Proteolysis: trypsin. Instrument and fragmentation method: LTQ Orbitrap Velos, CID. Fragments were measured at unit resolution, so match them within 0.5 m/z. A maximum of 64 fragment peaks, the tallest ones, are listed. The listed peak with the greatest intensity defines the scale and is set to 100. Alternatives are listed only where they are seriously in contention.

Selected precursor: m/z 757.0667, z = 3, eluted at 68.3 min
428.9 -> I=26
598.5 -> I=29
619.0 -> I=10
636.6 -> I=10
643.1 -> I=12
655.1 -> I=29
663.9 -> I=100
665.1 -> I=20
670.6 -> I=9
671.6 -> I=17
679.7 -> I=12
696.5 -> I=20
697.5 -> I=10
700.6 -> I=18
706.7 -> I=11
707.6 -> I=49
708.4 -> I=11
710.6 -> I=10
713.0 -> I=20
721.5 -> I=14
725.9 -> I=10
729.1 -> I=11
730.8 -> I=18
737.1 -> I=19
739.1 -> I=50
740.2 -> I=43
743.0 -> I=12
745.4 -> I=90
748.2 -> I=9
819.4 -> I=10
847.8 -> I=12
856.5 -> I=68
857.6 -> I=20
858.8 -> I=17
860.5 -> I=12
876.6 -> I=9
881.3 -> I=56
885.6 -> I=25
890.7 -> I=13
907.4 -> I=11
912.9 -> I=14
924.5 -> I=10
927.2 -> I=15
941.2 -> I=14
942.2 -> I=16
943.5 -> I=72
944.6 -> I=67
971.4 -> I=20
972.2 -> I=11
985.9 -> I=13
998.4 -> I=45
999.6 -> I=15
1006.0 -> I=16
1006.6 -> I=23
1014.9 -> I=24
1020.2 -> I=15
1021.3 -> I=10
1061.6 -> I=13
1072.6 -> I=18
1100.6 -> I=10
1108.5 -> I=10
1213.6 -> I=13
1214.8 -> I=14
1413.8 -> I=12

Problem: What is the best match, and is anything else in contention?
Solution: LQSGADVDVITNLSPEELIQK
Assignment confidence: 0.99
Next best: none in contention

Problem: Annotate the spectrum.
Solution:
| m/z | ion |
|---|---|
| 663.9 | b13^2 |
| 943.5 | y8 |
| 856.5 | y7 |
| 707.6 | b14^2 |
| 998.4 | b10 or b19^2 |
| 655.1 | b13-H2O^2 |
| 598.5 | b12-H2O^2 |
| 428.9 | y7^2 |
| 1014.9 | y19^2 |
| 971.4 | y18^2 |
| 857.6 | y7 iso1 |
| 1213.6 | b12 |
| 1413.8 | b14 |
| 907.4 | y16^2 |
| 636.6 | y11^2 |

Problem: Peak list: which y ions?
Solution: y7, y8, y11, y16, y18 and y19.

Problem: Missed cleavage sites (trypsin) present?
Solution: None were missed.

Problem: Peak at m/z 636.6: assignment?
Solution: That's y11^2 at m/z 636.6, in other words the last 11 residues (TNLSPEELIQK), charge 2+.

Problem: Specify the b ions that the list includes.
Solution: b12, b13 and b14.